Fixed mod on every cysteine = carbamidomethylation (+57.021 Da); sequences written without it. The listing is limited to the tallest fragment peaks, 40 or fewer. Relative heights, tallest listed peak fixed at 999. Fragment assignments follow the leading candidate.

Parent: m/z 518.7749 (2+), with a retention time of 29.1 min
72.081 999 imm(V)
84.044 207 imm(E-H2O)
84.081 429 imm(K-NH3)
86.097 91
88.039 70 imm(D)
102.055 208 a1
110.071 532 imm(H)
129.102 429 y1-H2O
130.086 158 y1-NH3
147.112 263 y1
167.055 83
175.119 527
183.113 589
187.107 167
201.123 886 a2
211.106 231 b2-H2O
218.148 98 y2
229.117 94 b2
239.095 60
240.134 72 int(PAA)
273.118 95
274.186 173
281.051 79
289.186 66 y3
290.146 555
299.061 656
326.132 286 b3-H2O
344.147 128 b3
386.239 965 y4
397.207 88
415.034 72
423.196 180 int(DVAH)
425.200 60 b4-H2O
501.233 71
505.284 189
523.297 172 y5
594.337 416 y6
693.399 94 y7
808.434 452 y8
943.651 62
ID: EVDVAHPAAK
Confidence: high, 99%
Chemical formula: C45H73N13O15
Mass error: +0.3 ppm
Explained intensity: 68%
Protein match: T-complex protein 1 subunit gamma (PBANKA_1444100, A0A509AV09)
Position in protein: 70-79
Taxon: Plasmodium berghei
Stretches of unproven order: E1-V2

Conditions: Protease: trypsin. The instrument used was Q Exactive Plus.